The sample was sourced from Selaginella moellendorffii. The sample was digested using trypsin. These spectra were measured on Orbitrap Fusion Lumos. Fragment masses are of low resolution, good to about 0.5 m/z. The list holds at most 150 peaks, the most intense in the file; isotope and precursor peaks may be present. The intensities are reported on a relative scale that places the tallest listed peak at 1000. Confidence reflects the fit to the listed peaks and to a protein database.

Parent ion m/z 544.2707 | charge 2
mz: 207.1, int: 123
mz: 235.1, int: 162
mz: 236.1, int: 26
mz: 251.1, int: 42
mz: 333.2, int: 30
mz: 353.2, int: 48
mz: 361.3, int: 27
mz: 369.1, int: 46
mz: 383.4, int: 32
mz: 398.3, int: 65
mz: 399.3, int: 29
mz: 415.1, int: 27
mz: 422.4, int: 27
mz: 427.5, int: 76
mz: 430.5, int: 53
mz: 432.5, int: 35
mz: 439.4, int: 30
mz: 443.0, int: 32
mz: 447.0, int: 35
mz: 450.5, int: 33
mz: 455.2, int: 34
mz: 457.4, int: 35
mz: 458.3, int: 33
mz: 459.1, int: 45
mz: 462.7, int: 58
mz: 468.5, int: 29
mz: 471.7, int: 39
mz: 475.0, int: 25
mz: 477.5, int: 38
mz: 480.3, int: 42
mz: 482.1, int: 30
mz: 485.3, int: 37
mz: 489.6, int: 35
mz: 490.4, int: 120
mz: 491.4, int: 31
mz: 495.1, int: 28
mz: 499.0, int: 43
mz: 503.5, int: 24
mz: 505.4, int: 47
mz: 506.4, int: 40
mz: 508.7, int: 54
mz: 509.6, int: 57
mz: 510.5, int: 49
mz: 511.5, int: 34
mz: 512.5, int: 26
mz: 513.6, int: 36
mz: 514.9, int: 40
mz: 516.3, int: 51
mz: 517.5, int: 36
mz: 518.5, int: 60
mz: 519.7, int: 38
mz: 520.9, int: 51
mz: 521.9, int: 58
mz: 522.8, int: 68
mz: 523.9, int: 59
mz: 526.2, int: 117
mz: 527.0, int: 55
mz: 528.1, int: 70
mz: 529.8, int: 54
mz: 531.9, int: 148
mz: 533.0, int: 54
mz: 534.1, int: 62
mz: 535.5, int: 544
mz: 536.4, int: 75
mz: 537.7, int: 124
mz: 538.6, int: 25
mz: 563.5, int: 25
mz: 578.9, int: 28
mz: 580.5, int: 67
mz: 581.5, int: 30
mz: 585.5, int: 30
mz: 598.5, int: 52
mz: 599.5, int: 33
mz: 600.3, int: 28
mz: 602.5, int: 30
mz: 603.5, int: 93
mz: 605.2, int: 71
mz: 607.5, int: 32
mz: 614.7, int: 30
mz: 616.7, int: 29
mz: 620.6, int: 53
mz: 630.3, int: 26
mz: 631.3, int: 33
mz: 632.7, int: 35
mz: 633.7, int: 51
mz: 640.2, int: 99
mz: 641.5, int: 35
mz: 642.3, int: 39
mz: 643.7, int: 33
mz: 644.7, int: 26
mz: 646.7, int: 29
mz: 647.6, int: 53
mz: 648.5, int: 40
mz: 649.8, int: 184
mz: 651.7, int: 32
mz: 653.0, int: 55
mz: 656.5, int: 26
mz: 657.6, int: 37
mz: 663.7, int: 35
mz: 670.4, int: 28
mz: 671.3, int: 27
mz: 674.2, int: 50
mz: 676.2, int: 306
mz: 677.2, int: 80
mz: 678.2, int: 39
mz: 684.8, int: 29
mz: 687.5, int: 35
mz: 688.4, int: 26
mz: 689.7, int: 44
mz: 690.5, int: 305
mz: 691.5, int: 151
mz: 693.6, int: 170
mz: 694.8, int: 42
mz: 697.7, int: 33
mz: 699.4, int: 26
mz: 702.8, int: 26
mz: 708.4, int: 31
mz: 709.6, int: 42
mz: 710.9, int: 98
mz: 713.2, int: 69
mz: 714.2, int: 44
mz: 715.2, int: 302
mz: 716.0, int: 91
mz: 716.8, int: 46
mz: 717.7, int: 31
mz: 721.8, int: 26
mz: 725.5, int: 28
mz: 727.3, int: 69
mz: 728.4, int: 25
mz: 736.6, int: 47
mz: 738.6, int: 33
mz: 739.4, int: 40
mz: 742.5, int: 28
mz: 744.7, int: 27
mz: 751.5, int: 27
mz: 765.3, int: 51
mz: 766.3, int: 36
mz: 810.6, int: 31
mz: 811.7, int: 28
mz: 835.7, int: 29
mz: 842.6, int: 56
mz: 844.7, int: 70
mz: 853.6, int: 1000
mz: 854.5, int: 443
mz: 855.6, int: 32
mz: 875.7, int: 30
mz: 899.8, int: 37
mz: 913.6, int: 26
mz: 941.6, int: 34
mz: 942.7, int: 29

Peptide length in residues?
It contains 9 residues.

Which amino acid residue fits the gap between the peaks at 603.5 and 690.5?
It works out to 87.0, which fits serine (S) (residue mass 87.0).

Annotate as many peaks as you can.
* 361.3 = y3
* 490.4 = y4
* 603.5 = y5
* 690.5 = y6
* 853.6 = y7
* 235.1 = b2
* 398.3 = b3
* 485.3 = b4
* 941.6 = b8
* 585.5 = y5-H2O
* 207.1 = a2
* 535.5 = precursor-H2O++
* 491.4 = y4 iso1
* 691.5 = y6 iso1
* 854.5 = y7 iso1

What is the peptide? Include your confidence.
AYYSIEDVK, very strong, 99%